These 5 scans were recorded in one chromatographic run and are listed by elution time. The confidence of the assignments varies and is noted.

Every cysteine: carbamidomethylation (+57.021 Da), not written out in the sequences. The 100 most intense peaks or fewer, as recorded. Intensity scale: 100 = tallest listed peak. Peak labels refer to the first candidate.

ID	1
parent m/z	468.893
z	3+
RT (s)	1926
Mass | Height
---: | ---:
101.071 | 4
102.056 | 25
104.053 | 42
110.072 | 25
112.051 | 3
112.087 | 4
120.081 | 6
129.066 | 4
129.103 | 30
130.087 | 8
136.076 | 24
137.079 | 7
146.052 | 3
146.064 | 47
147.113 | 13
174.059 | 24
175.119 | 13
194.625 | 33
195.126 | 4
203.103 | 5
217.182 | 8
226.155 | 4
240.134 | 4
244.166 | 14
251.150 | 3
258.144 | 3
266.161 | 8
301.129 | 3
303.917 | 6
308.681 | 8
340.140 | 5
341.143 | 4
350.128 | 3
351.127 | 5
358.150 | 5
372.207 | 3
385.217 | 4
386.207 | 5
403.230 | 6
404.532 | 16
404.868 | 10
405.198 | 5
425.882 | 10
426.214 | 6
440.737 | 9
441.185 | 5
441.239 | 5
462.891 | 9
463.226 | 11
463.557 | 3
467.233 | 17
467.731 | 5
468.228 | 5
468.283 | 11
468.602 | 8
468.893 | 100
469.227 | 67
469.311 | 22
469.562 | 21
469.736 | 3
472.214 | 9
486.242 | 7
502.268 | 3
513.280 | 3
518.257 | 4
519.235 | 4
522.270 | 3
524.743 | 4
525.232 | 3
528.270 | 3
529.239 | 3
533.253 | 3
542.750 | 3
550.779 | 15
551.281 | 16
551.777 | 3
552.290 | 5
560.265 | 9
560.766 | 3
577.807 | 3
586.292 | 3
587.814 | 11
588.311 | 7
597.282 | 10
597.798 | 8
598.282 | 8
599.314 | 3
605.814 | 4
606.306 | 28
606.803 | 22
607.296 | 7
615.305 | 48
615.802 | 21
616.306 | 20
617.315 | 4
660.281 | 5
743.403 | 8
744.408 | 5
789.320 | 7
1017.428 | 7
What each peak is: none made
Best candidate: unidentified
Precursor neutral mass: 1403.657 Da

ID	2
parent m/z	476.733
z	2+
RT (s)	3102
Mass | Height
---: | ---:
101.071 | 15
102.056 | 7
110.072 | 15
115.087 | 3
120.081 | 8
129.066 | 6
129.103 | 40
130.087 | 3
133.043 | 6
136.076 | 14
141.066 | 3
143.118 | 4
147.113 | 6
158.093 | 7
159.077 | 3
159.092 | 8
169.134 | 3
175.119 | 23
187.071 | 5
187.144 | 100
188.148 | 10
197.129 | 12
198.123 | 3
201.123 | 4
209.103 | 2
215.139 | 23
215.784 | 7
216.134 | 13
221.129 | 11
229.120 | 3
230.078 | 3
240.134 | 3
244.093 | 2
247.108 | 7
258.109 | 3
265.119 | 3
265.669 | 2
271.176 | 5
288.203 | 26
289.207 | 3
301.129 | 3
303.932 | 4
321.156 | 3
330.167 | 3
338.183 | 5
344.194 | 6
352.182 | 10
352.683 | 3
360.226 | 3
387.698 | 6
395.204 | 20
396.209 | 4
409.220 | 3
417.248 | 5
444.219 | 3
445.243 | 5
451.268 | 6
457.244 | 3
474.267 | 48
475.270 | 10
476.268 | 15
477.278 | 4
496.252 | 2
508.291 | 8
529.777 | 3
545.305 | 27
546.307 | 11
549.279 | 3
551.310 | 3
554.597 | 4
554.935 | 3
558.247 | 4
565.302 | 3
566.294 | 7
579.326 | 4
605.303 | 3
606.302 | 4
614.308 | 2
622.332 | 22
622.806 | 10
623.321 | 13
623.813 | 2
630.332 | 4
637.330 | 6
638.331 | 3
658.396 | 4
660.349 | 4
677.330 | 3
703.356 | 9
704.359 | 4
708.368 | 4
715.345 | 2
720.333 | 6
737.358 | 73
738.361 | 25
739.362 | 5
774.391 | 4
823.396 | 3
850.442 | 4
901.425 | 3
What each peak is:
175.119,y(1) +R
338.183,y(2) +Y
395.204,y(3) +G
508.291,y(4) +L
622.332,y(6) +GG
558.247,b(6)
158.093,y(1)-NH3
321.156,y(2)-NH3
605.303,y(6)-NH3
136.076,imm(Y)
396.209,y(3) isotope
Best candidate: TDNGGLGYR [more likely than not, 65%] or TNDGGLGYR [less likely, 20%]
Two adjacent residues could be the other way round.
Precursor neutral mass: 951.451 Da
Likely interfering peptide: SKQTLEKENADLAGELR, 4+, precursor 476.25. Ions: b(2) 216.134, y(2) 288.203, b(3) 344.194, y(3) 417.248, b(4) 445.243, y(4) 474.267, y(5) 545.305

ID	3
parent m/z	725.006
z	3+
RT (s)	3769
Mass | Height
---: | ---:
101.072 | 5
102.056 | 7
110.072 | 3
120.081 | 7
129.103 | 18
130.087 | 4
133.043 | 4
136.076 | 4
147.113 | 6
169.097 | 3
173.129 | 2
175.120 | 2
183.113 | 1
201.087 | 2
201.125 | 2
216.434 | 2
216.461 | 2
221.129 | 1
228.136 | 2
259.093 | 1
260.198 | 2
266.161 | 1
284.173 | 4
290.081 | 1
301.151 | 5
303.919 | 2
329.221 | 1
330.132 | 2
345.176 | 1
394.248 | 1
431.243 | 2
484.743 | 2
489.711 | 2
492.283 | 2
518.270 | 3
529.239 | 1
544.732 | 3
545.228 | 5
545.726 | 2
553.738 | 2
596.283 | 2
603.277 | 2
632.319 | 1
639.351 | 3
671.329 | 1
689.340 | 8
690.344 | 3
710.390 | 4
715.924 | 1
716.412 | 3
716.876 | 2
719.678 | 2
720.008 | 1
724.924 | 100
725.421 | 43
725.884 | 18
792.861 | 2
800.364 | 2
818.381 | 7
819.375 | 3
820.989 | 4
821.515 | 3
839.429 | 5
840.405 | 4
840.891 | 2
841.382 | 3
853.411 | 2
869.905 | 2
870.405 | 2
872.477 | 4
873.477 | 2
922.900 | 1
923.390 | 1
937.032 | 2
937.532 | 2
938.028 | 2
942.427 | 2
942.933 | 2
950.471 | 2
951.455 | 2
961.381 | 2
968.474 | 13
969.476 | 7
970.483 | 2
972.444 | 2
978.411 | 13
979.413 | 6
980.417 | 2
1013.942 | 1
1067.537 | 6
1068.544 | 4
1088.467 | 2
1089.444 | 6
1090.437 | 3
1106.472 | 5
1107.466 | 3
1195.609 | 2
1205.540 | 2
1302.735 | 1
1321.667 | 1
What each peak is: none made
Best candidate: none found
Precursor neutral mass: 2171.996 Da

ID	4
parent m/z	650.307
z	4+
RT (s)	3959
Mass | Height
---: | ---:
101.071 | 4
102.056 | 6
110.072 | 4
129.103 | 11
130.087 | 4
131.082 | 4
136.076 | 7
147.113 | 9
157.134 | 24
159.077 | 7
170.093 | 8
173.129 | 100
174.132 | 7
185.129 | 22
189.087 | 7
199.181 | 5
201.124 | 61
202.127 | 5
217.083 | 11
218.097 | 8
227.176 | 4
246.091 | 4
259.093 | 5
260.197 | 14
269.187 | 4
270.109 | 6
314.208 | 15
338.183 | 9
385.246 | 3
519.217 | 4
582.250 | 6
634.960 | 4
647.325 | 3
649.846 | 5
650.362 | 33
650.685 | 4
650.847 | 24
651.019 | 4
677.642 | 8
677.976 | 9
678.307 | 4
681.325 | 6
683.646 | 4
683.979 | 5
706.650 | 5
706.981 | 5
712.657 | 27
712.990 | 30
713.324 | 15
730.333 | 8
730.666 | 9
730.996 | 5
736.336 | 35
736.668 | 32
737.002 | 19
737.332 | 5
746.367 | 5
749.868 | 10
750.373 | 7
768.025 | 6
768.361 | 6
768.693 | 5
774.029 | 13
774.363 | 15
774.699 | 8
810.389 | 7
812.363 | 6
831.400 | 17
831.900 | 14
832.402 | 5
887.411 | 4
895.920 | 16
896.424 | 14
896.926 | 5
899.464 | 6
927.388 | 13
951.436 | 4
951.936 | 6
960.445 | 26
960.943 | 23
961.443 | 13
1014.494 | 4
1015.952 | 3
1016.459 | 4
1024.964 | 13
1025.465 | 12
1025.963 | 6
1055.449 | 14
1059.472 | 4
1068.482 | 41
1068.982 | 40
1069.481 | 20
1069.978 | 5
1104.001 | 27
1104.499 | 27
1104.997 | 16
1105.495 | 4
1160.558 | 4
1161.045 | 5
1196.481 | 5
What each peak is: none made
Best candidate: not identified
Precursor neutral mass: 2597.199 Da
Part of the spectrum fits: NMQDMVEDYR, 2+, precursor 650.77. Ions: b(2) 246.091, y(2) 338.183, y(4) 582.250, y(5) 681.325, y(6) 812.363, y(7) 927.388, y(8) 1055.449

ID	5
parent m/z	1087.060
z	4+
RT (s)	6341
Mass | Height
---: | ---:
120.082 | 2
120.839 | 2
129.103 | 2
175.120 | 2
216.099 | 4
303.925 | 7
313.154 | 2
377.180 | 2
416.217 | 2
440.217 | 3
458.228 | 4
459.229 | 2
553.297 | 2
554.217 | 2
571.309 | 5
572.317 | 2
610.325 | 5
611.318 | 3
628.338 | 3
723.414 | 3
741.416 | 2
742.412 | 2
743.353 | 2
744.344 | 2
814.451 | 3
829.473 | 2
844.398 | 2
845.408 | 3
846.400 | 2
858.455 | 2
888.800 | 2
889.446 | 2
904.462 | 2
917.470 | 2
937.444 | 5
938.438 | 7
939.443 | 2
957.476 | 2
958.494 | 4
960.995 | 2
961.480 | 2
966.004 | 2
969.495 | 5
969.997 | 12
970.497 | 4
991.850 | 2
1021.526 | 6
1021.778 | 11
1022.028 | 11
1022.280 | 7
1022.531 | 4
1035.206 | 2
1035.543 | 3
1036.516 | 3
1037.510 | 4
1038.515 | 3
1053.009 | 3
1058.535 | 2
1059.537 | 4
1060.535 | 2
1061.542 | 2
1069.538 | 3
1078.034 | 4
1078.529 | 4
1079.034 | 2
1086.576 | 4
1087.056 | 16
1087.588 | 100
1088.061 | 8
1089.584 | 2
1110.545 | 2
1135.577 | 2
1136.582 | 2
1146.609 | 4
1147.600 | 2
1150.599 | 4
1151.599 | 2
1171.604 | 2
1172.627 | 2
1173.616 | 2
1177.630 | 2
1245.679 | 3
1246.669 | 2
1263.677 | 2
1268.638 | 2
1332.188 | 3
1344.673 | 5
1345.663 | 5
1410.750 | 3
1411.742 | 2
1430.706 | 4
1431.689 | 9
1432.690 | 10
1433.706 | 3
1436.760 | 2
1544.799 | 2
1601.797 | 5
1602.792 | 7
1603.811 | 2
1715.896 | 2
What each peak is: none made
Best candidate: no reliable match
Precursor neutral mass: 4344.211 Da

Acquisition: The sample was sourced from Mus musculus. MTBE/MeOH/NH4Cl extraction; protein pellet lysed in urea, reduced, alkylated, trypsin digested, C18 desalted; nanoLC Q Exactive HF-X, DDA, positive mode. Sample conditions: genotype: wild type; health: healthy. Cleaved with trypsin. Mass spectrometer Q Exactive HF-X, fragmentation HCD.